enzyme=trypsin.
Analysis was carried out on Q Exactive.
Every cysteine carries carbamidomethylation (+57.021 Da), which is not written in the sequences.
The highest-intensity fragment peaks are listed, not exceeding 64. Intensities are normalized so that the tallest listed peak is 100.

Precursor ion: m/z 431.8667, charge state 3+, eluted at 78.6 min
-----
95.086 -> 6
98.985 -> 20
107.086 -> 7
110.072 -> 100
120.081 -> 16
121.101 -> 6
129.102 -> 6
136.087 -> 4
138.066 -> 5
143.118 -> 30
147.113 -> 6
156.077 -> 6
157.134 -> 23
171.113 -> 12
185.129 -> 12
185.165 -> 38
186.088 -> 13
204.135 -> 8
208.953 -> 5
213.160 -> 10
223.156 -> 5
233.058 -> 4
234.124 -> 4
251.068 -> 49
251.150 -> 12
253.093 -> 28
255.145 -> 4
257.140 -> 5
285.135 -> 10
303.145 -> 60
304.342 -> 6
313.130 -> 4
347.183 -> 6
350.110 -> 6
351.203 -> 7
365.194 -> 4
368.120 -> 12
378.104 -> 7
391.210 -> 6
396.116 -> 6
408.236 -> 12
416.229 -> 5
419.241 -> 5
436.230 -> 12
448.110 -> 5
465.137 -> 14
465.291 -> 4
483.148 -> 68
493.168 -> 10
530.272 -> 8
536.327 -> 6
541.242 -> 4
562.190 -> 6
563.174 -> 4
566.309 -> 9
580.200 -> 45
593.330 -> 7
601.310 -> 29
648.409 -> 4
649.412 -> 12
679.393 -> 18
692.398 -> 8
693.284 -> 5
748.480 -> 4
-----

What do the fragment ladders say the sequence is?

For precursor m/z 431.8667 and charge 3+: neutral mass 1292.578 Da.

In the y series, reading runs from the C-terminus and begins at water plus a proton (19.018):
y2 303.145: +284.127 = a gap, perhaps F + H
y3 416.229: +113.084 = L/I
y4 530.272: +114.043 = N
y5 601.310: +71.038 = A
Taking the last y ion from MH+ leaves 692.28 = a gap (residues unknown)

The b-ion series, read from the N-terminus, with a start of 1.007 (one proton):
b2 253.093: +252.086 = a gap, perhaps D + H
b3 368.120: +115.027 = D
b4 483.148: +115.028 = D
b5 580.200: +97.052 = P
b6 693.284: +113.084 = L/I

That gives <gap 252.086>DDPLANL<gap 284.127>; these steps do not settle the rest. I and L are not distinguished.

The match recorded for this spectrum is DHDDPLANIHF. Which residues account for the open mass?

Gap 252.086 -> DH (252.086)
Gap 284.127 -> HF (284.127)
Total: 1292.579 Da calculated, 1292.578 Da from the precursor.

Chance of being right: 0.99
Fragment assignments:
110.072,imm H
483.148,b4
303.145,y2
580.200,b5
601.310,y5
253.093,b2
157.134,int LA-28
120.081,imm F
465.137,b4-18
186.088,int AN
185.129,int LA
251.150,int IH
368.120,b3
436.230,int ANIH
285.135,y2-18
530.272,y4
350.110,b3-18
562.190,b5-18
416.229,y3
223.156,int IH-28
693.284,b6
365.194,int NIH